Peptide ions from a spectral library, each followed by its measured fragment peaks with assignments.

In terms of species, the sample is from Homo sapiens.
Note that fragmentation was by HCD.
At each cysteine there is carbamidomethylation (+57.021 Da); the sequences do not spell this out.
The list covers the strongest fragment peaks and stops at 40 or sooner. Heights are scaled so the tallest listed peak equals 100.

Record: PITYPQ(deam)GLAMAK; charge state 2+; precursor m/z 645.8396
126.092  16
129.102  6 (y1-H2O)
136.075  4 (imm Y)
143.118  8
147.113  5 (y1)
183.149  100 (a2)
211.144  46 (b2)
215.139  6 (int(IT))
218.150  7 (y2)
237.123  6
268.166  4
294.181  19 (b3-H2O)
312.192  40 (b3)
341.218  11
349.190  8 (y3)
397.206  4 (int(PQ(deam)GL))
408.717  7 (y8 2+)
420.227  11 (y4)
429.249  7
447.259  9 (a4)
457.245  10 (b4-H2O)
468.243  6 (int(PQ(deam)GLA))
475.256  10 (b4)
488.287  6
590.334  11 (y6)
599.287  6 (int(PQ(deam)GLAM))
603.310  5
636.837  10 (precursor-H2O 2+)
670.323  5
719.372  5 (y7)
750.377  16
798.420  4
816.427  94 (y8)
849.445  14
924.464  5
950.494  26
979.490  24 (y9)
1080.539  69 (y10)
1193.619  8 (y11)
1194.638  6
Posterior probability: 0.99

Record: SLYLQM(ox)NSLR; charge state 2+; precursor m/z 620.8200
136.076  100 (imm Y)
157.096  2
173.128  67 (a2)
175.119  11 (y1)
201.123  33 (b2)
225.778  1
242.149  2 (int(LQ))
249.159  27 (int(LY-CO))
277.154  10 (int(LY))
288.202  5 (y2)
315.129  2
319.164  9
343.161  2
346.175  2 (b3-H2O)
364.186  18 (b3)
365.663  2
373.684  4 (y6-H2O 2+)
375.233  5 (y3)
382.689  4 (y6 2+)
402.246  2
421.710  4
439.231  4 (y7 2+)
489.277  9 (y4)
520.762  4 (y8 2+)
572.314  12 (y5-CH4SO)
636.311  15 (y5)
651.343  2
683.344  4
700.372  26 (y6-CH4SO)
747.348  5 (y6-NH3)
764.371  35 (y6)
813.460  20 (y7-CH4SO)
827.355  7
877.453  20 (y7)
884.420  2
926.415  4
976.519  25 (y8-CH4SO)
1012.428  6
1023.494  1 (y8-NH3)
1040.525  13 (y8)
Posterior probability: 0.99

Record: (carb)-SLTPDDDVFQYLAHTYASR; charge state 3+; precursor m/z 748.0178
120.080  100 (imm F)
133.085  8
136.075  24 (imm Y)
155.442  6
173.128  29
174.419  6
175.118  12 (y1)
197.977  6
200.097  6
201.122  15
222.107  5
226.117  69 (b2-H2O)
244.128  24 (b2)
244.772  5
256.165  7
264.604  5
272.170  9
279.168  9
294.176  6
299.171  7
328.113  8 (int(PDD))
345.174  11 (b3)
443.138  29 (int(PDDD))
499.197  6
542.209  9 (int(PDDDV))
597.294  12 (y5)
611.345  9
633.963  9
634.334  8
715.444  7
734.352  27 (y6)
785.871  8 (y13 2+)
805.391  32 (y7)
918.469  25 (y8)
919.487  8
949.434  28 (y16 2+)
1081.529  27 (y9)
1082.548  11
1209.597  21 (y10)
1356.659  11 (y11)
Posterior probability: 0.99

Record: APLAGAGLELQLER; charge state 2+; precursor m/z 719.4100
120.080  9
129.102  6
136.076  25
141.102  61 (a2)
144.080  7
159.091  6
169.097  86 (b2)
173.128  11
175.119  28 (y1)
183.149  43 (int(PL-CO))
201.123  11
211.144  34 (int(PL))
240.133  7
242.149  6 (int(LQ))
252.134  11
264.170  16 (b3-H2O)
270.144  30
282.180  66 (b3)
316.128  6
325.222  12 (a4)
339.202  16 (int(PLAG))
353.217  22 (b4)
382.245  11 (a5)
410.242  14 (b5)
453.279  7
545.306  8 (y4)
591.277  17
658.386  21 (y5)
683.886  13 (y13 2+)
699.350  7
777.384  6
787.429  25 (y6)
878.430  6
900.514  10 (y7)
957.534  59 (y8)
1028.574  27 (y9)
1037.539  29
1085.593  100 (y10)
1156.630  90 (y11)
1269.715  36 (y12)
Posterior probability: 0.99

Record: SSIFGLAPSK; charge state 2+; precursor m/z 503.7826
120.081  16 (imm F)
129.066  6
129.103  9 (y1-H2O)
130.087  5 (y1-NH3)
147.077  9 (a2)
147.113  11 (y1)
157.061  5 (b2-H2O)
157.097  2 (int(PS-CO))
169.098  2 (int(AP))
171.113  2 (int(GL))
173.129  5 (int(SI-CO))
175.072  11 (b2)
185.093  5 (int(PS))
201.124  2 (int(SI))
203.103  4
205.098  3 (int(FG))
216.135  6 (y2-H2O)
233.165  15 (int(IF-CO))
234.146  14 (y2)
242.150  7 (int(GLA))
244.130  2
256.130  2 (int(APS))
261.160  4 (int(IF))
270.145  35 (b3-H2O)
273.159  2
279.134  3
288.155  5 (b3)
295.177  2
313.187  13 (y3-H2O)
318.182  8 (int(IFG))
331.198  100 (y3)
361.224  2
384.224  4 (y4-H2O)
387.202  2
389.219  4 (int(FGLA))
402.235  24 (y4)
515.320  4 (y5)
572.341  48 (y6)
719.410  47 (y7)
832.496  4 (y8)
Posterior probability: 0.99